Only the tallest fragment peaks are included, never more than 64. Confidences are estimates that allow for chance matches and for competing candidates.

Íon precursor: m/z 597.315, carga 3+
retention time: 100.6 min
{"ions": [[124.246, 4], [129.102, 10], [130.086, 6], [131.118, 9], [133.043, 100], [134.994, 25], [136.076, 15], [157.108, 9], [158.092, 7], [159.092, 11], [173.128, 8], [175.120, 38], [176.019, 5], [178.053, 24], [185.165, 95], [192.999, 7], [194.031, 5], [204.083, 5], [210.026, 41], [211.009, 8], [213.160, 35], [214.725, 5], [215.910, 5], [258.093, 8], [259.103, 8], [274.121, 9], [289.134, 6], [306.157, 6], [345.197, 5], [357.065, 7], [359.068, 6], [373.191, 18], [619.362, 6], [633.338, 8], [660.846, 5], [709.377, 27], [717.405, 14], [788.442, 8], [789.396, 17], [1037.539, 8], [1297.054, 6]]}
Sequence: VLC(+57.02)PSLSERESLIMR (90%)
Modified residues: carbamidomethylation on C3
Theoretical neutral mass: 1788.9226 Da
Intensity explained: 60%
Bond coverage: 6 of 14
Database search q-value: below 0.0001
Protein match: Uncharacterized protein (LtaPh_3028900, A0A640KMF6)
Labelled peaks:
133.04  immonium C(cam)
157.11  y1-H2O
158.09  y1-NH3
175.12  y1
185.17  a2
213.16  b2
258.09  internal C(+57.02)P
274.12  internal LC(+57.02)
289.13  y2-NH3
306.16  y2
345.20  a3
373.19  b3
619.36  y5
660.85  y11++
709.38  y12++
789.40  y13++

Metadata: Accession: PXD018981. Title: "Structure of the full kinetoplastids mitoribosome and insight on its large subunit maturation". Species in the dataset: Leishmania tarentolae and Trypanosoma cruzi cruzi. Peptides were produced with trypsin as the protease. Note that the instrument was Q Exactive.